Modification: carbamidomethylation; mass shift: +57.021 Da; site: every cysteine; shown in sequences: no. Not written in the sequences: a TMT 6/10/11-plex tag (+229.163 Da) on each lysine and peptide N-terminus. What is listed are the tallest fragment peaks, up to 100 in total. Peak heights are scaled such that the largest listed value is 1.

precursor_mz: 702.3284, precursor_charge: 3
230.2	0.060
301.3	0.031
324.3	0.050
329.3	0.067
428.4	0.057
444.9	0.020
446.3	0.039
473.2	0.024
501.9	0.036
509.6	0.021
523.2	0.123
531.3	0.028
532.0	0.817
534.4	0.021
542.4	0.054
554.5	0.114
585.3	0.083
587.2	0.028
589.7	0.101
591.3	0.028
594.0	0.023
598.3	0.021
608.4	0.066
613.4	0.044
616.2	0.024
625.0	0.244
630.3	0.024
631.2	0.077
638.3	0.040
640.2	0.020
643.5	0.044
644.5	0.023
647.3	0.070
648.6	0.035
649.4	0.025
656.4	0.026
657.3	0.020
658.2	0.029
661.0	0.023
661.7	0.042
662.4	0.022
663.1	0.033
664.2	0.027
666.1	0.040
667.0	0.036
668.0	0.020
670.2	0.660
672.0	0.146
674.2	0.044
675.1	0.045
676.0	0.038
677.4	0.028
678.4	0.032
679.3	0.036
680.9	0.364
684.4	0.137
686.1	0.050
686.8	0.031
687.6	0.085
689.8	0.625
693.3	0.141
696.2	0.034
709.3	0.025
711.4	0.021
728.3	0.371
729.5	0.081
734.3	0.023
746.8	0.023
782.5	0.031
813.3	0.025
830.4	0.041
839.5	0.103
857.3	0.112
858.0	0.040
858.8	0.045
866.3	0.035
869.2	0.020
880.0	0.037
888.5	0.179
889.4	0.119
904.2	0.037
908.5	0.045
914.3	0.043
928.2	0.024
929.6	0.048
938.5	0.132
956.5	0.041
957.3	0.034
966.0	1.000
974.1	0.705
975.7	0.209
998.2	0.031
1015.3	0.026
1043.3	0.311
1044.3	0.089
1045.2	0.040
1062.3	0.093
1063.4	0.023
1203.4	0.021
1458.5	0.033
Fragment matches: 647.3 = y3 +KDR, 554.5 = y7^2, 734.3 = y10^2 +ACE, 638.3 = b3 +CFT, 709.3 = b4 +A, 672.0 = b9^2, 1458.5 = b10 +D, 908.5 = b11^2 +K, 966.0 = b12^2 +D, 689.8 = y9-H2O^2
Likeliest peptide: CFTACESEEDKDR - probable
Modifications: only the fixed ones
Theoretical neutral mass: 2103.9607 Da
Matched intensity: 22%
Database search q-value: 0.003
Source protein: Leukocyte receptor cluster member 8 (LENG8, Q96PV6)
Location: 300-312
Taxon: Homo sapiens
Measured neutral mass: 2103.963 Da
Order taken from the database: C1-T3, C5-E6, S7-E9

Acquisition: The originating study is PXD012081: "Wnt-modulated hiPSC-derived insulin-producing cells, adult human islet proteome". The sample was sourced from Homo sapiens. Experimental condition: run type: fraction series; material: hiPSC-derived pancreatic endocrine cells and adult pancreatic islets (mixed in TMT pool); extract: basic pH reversed-phase peptide fraction. Peptides were generated by digestion with trypsin. MS2 spectra: CID, acquired on Orbitrap Fusion. Low-resolution MS/MS; allow 0.5 m/z on fragment masses.